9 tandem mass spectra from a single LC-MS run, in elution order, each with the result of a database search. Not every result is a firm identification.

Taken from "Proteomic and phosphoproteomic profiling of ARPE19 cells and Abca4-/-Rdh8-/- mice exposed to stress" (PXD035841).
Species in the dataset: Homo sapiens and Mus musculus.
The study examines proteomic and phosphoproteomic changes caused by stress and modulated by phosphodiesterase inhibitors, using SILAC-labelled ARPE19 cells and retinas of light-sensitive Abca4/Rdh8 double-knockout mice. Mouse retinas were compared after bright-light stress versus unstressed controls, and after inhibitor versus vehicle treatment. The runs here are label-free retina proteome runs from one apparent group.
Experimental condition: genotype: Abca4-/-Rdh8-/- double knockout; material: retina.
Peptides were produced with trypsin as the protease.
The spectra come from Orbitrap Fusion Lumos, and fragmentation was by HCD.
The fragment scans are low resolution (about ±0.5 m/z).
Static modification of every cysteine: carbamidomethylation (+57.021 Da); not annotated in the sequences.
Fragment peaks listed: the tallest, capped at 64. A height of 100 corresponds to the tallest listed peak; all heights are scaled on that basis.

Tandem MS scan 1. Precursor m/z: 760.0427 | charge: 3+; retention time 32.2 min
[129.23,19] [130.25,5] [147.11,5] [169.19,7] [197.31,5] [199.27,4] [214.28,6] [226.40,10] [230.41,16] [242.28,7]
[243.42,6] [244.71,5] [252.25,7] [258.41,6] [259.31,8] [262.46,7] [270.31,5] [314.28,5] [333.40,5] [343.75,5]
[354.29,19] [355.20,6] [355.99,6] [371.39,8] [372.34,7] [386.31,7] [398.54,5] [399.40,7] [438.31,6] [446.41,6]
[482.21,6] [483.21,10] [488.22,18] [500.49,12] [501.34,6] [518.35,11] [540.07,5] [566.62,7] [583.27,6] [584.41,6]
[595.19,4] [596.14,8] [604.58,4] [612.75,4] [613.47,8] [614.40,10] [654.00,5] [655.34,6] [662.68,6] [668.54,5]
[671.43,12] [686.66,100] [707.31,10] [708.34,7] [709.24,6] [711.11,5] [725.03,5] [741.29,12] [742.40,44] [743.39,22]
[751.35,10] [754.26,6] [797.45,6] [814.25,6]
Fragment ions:
mz,ion
262.46,y2
488.22,y4
686.66,y6
230.41,b2
613.47,y11-H2O²⁺
Candidates, best first:
1. TKPQQPAGEPATQEQPTPESR isolated at M+1 - about even, 60%

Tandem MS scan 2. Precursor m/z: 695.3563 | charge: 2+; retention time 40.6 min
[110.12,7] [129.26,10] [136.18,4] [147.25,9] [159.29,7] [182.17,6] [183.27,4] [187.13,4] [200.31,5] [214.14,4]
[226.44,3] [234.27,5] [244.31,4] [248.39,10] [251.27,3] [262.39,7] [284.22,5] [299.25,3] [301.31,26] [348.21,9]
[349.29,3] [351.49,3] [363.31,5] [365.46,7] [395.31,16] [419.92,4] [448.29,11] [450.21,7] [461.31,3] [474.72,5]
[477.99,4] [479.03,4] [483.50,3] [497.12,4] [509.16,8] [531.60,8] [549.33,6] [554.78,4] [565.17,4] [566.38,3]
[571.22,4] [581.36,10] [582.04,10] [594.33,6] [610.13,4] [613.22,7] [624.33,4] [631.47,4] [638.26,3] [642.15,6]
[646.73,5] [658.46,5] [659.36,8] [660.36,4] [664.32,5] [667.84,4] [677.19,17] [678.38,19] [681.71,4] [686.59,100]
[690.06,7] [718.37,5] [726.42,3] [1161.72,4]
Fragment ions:
mz,ion
147.25,y1
262.39,y2
363.31,y3
450.21,y4
613.22,y5
726.42,y6
1161.72,y10
581.36,y10²⁺
664.32,b6
129.26,y1-H2O
348.21,b3-H2O
461.31,b4-H2O
686.59,precursor-H2O²⁺
110.12,immonium H
136.18,immonium Y
Candidates, best first:
1. Q[Deamidated]VHIGQLYSTDK - more likely than not, 75%
2. QVHIGQ[Deamidated]LYSTDK - less likely, 20%
These differ only in where the modification sits.

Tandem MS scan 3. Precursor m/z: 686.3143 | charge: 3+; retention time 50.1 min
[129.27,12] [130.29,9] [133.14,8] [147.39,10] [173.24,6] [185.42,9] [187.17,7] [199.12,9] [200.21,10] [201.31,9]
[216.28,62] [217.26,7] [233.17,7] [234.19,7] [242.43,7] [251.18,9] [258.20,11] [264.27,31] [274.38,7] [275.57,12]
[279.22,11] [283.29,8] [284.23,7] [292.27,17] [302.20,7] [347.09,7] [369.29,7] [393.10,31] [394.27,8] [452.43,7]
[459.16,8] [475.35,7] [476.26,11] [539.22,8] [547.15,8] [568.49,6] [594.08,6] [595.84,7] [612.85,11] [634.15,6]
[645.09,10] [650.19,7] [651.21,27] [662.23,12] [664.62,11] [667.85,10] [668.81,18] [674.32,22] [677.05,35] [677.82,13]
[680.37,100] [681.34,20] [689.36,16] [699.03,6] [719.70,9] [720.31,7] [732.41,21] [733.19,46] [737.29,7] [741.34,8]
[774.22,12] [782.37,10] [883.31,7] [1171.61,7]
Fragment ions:
mz,ion
147.39,y1
452.43,y7²⁺
595.84,y10²⁺
732.41,y12²⁺
782.37,y13²⁺
292.27,b2
393.10,b3
258.20,y2-NH3
476.26,b4-H2O
568.49,b10-H2O²⁺
133.14,a1
264.27,a2
662.23,y5 or b6-H2O
394.27,b3 M+1
Candidates, best first:
1. CMTTVSWDGDKLQCVQK isolated at M+1 - more likely than not, 75%

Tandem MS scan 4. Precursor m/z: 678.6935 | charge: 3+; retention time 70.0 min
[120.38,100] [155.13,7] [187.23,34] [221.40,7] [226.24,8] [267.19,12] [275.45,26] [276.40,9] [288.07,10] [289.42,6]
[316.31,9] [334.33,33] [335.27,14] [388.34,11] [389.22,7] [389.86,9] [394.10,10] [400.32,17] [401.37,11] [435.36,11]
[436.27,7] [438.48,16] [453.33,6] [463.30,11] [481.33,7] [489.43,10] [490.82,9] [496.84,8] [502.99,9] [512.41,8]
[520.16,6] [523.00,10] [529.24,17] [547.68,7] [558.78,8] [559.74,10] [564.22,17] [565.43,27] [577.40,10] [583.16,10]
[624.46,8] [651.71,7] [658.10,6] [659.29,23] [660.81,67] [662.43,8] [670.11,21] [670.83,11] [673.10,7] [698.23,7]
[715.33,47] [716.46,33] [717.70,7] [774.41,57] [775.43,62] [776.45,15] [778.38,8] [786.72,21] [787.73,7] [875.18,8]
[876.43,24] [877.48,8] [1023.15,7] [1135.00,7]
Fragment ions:
mz,ion
400.32,y3
529.24,y4
715.33,y6
155.13,b2
778.38,b9
389.86,b9²⁺
624.46,b14²⁺
512.41,y4-NH3
670.11,y13-H2O²⁺
659.29,b8-H2O
558.78,b13-H2O²⁺
Candidates, best first:
1. GPPPSGIATLVSGIAGEEPQR isolated at M+1 - highly likely, 90%

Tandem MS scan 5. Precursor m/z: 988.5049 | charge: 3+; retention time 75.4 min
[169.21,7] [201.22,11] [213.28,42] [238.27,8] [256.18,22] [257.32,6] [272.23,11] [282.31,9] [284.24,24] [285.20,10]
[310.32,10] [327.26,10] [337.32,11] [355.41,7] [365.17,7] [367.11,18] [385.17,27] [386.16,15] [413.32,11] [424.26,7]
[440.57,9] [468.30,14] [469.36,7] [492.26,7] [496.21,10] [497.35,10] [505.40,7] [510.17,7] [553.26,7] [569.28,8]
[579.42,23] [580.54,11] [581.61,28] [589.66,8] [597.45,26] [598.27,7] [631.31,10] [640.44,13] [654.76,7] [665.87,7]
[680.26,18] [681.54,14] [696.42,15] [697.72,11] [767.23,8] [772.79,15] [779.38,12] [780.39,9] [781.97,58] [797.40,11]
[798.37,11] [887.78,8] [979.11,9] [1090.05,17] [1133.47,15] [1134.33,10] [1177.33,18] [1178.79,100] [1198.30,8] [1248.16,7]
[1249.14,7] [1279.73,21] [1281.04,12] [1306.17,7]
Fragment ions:
mz,ion
272.23,y2
201.22,y3²⁺
1090.05,y20²⁺
1133.47,y21²⁺
1248.16,y23²⁺
256.18,b3
355.41,b4
468.30,b5
569.28,b6
238.27,b3-H2O
337.32,b4-H2O
680.26,b7-H2O
Candidates, best first:
1. GPTVLTESPLPALPASAATFLM[Oxidation]DQHEPR isolated at M+1 - about even, 60%
2. GPTVLTESPLPALPASAATFLM[Oxidation]DQ[Deamidated]HEPR - less likely, 20%
Either deamidation, or the instrument picked a heavier isotope.

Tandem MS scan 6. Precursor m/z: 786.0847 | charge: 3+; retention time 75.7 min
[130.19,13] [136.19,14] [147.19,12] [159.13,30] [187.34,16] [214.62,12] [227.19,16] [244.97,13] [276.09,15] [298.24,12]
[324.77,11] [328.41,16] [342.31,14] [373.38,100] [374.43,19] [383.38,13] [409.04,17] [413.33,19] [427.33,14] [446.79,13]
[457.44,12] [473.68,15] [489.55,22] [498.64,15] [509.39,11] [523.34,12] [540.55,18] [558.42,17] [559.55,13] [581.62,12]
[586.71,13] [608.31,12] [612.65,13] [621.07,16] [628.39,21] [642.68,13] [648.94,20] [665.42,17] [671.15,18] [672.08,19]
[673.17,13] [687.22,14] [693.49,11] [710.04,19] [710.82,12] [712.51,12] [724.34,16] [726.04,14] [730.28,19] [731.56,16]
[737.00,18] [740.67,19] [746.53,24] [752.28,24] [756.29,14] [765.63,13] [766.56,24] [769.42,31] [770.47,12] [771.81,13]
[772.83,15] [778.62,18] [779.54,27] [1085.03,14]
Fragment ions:
mz,ion
147.19,y1
276.09,y2
373.38,y3
730.28,y13²⁺
778.62,y14²⁺
328.41,b3
558.42,b5
769.42,y14-H2O²⁺
187.34,y3²⁺ or a2
374.43,y3 M+1
Candidates, best first:
1. ITLTEIEPPLMTATQETIPEK isolated at M+1 - more likely than not, 80%
2. ITLTEIEPPLMTATQ[Deamidated]ETIPEK - less likely, 10%
Either deamidation, or the instrument picked a heavier isotope.

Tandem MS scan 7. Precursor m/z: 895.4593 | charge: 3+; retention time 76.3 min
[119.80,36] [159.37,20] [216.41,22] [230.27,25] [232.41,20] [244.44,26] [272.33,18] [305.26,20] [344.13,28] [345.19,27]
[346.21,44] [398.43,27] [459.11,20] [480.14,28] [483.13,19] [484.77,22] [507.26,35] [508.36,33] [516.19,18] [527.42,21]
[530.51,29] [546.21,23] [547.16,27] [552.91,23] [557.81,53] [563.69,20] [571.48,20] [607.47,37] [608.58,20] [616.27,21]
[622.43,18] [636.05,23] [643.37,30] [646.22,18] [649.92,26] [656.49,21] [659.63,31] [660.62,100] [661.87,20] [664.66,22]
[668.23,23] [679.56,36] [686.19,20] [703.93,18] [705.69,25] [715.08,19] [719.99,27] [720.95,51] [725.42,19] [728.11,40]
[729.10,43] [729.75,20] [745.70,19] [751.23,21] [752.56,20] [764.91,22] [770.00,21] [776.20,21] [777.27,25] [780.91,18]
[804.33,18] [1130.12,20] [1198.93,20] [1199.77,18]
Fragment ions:
mz,ion
232.41,y2
346.21,y3
230.27,y4²⁺
546.21,y5
660.62,y6
679.56,y12²⁺
607.47,b6
557.81,b10²⁺
664.66,b12²⁺
729.10,b13²⁺
643.37,y6-NH3
752.56,b7-H2O
719.99,b13-H2O²⁺
Candidates, best first:
1. SHIGLVYSQQ[Deamidated]VNEVLDQLNSLNGR - less likely, 35%
2. SHIGLVYSQ[Deamidated]QVNEVLDQLNSLNGR - less likely, 25%
3. SHIGLVYSQQVNEVLDQ[Deamidated]LNSLNGR - less likely, 10%
4. SHIGLVYSQQVN[Deamidated]EVLDQLNSLNGR - less likely, 10%
These differ only in where the modification sits.

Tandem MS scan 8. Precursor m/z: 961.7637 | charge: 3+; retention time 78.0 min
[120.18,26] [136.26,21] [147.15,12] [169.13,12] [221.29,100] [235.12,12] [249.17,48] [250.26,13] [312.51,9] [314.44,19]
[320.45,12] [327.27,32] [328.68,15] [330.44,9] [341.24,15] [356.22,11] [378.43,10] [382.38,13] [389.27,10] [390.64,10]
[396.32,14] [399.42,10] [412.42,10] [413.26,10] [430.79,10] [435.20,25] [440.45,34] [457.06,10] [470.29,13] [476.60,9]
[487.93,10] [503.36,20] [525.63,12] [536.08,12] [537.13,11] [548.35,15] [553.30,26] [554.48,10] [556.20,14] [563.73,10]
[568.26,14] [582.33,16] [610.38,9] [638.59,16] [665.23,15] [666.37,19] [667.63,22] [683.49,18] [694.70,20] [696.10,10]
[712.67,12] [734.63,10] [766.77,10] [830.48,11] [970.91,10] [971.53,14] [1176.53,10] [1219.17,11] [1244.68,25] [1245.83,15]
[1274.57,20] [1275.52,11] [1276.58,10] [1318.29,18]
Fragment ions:
mz,ion
147.15,y1
341.24,y3
470.29,y4
1274.57,y11
694.70,y12²⁺
970.91,y17²⁺
734.63,y19³⁺
1244.68,y22²⁺
1318.29,y23²⁺
249.17,b2
396.32,b3
568.26,b5
830.48,b7
582.33,y5-NH3
435.20,b4-H2O
665.23,b6-H2O
221.29,a2
683.49,b6 or b12-H2O²⁺
120.18,immonium F
1275.52,y11 M+1
Candidates, best first:
1. TFFGDDFIPN[Deamidated]DILIGCEEEAEEHGK - about even, 45%

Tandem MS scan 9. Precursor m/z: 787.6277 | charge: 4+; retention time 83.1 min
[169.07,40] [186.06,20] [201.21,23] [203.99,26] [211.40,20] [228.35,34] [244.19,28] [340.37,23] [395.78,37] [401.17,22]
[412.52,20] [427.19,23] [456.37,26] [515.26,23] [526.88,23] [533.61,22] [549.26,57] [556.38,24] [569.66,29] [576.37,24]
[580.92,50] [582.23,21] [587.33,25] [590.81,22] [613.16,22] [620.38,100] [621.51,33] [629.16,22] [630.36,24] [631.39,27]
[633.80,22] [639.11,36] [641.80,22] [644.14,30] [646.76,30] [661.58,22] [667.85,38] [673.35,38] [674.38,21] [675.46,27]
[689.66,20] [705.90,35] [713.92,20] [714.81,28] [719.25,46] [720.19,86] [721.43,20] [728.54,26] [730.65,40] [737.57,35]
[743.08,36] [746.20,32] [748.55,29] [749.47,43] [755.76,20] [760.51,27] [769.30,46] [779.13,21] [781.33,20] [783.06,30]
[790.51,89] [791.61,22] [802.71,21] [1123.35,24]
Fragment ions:
mz,ion
549.26,y5
620.38,y6
719.25,y7
790.51,y8
395.78,y8²⁺
186.06,b2
580.92,b15³⁺
667.85,b17³⁺
705.90,b18³⁺
401.17,y4-NH3
783.06,precursor-H2O⁴⁺
621.51,y6 M+1
791.61,y8 M+1
Candidates, best first:
1. GQDMETEAHQNKLEEM[Oxidation]INELAVAMTAVK isolated at M+1 - more likely than not, 80%